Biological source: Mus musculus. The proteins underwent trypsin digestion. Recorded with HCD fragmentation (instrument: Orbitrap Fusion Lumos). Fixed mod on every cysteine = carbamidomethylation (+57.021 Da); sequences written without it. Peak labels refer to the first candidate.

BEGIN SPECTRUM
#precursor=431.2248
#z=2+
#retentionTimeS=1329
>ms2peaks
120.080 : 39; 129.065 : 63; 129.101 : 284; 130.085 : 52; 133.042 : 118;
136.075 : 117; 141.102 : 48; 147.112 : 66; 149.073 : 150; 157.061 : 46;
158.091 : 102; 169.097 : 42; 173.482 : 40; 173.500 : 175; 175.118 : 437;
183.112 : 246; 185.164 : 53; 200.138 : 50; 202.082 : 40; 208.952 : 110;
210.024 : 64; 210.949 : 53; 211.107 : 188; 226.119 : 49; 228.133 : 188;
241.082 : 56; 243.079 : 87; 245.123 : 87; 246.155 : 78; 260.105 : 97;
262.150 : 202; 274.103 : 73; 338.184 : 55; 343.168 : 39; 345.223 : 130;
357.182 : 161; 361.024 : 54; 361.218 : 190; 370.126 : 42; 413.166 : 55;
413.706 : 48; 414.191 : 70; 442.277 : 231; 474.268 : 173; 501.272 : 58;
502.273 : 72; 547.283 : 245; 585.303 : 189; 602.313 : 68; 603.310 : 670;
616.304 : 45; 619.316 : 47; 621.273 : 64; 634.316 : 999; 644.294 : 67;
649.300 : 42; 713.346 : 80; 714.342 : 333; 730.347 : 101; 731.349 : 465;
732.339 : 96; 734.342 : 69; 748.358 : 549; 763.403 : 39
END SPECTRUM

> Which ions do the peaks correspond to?
158.091,y1-NH3
175.118,y1
200.138,a2
211.107,b2-NH3
228.133,b2
245.123,y2-NH3
262.150,y2
274.103,internal SDA
361.218,y3
413.166,b4-NH3
547.283,y5
616.304,y6-H2O
634.316,y6
730.347,y7-H2O
748.358,y7

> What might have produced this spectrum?
- LNSDAVSR 99%

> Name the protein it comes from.
GEM-interacting protein (Gmip, Q6PGG2), residues 948 to 955.

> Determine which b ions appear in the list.
b2.

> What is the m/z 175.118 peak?
You are looking at y1 at m/z 175.118, which corresponds to the last residue (R), charge 1+.